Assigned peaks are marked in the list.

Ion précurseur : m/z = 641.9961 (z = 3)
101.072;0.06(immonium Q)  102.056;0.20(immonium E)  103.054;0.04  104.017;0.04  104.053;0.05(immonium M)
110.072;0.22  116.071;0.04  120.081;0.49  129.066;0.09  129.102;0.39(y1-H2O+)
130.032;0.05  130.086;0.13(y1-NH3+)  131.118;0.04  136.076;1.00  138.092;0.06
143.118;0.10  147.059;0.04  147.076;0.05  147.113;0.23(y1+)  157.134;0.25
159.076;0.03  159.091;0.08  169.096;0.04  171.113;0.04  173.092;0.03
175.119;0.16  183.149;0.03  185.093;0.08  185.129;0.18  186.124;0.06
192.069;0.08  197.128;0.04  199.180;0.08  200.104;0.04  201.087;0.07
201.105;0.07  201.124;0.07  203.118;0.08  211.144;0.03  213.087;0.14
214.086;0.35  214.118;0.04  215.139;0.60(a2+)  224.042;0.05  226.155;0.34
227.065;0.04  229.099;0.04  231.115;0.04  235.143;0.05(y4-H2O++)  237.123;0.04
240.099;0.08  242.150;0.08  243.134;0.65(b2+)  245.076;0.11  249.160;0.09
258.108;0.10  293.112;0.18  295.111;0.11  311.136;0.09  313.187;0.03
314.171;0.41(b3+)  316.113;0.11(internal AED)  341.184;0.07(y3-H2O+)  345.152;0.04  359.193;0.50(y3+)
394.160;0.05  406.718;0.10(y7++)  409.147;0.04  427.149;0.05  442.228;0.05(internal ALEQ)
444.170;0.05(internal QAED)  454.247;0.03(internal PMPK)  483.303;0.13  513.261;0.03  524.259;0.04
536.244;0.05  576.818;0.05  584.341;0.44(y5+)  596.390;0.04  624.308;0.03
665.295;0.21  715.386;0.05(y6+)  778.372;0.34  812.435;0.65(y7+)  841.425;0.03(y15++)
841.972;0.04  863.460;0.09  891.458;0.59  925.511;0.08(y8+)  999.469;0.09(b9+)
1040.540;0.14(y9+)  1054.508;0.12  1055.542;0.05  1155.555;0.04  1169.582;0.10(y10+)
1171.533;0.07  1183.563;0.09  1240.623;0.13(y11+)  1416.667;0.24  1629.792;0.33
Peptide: LQ(deam)ALEQAEDLPMPKPDK
Posterior probability: 0.98
Modified residues: deamidation on Q2; Chemical formula: C84H138N20O29S; Calculated mass: 1922.9659 Da; Error: +0.3 ppm; Bond coverage: 11 of 16; Species: Bacillus subtilis

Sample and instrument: Species of origin: Bacillus subtilis subsp. subtilis str. 168. Experimental condition: strain: 168. The proteins were cleaved with trypsin. Which instrument? Q Exactive.